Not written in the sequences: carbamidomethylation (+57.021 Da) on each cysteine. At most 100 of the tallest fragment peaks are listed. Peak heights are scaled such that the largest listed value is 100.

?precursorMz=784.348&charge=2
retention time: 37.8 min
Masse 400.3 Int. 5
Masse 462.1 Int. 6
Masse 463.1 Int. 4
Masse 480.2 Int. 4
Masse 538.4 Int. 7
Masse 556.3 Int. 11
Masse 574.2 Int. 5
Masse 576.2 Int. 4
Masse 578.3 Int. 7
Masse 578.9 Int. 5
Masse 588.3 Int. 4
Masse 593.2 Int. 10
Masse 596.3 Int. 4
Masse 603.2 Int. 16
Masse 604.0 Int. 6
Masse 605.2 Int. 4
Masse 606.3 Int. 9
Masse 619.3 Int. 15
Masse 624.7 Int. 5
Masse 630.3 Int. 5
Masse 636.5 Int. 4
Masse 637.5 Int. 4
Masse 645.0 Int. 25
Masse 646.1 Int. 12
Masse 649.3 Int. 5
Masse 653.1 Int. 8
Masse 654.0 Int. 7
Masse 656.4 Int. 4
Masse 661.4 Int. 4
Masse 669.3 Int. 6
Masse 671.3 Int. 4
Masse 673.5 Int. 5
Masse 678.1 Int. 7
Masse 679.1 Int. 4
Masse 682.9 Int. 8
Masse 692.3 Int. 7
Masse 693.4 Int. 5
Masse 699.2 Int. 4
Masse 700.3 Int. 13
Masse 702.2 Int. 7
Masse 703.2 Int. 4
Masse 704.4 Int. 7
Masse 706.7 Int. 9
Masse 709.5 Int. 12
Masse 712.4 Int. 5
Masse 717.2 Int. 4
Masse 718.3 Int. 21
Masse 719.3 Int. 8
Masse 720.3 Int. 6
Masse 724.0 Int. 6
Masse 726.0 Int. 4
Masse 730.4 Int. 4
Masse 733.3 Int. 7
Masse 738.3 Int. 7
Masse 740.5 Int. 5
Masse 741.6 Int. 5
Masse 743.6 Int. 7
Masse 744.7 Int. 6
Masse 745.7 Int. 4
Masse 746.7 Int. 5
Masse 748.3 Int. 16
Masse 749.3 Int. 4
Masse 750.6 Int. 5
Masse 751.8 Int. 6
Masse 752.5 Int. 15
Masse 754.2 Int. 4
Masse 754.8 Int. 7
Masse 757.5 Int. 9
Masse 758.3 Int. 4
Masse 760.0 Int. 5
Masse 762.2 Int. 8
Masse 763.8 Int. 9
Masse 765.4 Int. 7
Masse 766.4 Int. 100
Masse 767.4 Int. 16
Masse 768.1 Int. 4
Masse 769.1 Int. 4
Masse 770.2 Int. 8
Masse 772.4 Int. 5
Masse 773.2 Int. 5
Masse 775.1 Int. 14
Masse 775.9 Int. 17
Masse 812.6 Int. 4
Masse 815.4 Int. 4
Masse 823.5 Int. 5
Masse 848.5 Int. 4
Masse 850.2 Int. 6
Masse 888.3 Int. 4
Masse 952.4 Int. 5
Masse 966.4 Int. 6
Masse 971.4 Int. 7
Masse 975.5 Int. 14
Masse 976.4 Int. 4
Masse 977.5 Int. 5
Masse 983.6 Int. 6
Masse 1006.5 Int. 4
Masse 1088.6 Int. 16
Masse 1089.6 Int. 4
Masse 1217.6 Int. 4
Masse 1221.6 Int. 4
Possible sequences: {"WCDAKQSVIEM(ox)AN": "99%"}
Modifications: oxidation on M11 | Calculated mass: 1566.6807 Da | Share of listed intensity explained: 9% | From protein: Pro-epidermal growth factor (EGF, P01133) | Location: 658-670 | Organism: Homo sapiens | Cleavage: one end was not made by the enzyme | Residues the ladder does not order: W1-C2, D3-K5, Q6-S7, M11-N13
Fragment annotation: 1088.6 b9 | 975.5 b8 | 593.2 y5 | 692.3 y6 | 772.4 b6-NH3 | 661.4 b5 | 1217.6 b10 | 1221.6 y11 | 976.4 b8 isotope | 480.2 y4

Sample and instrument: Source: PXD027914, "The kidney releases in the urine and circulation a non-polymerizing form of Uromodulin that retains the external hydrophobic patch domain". The biological source of the sample is Homo sapiens. Sample details: method: Orbitrap Fusion Lumos, chymotrypsin digest, CID. Enzyme used for proteolysis: chymotrypsin. Ion dissociation was performed by CID. Fragment tolerance: 0.5 m/z.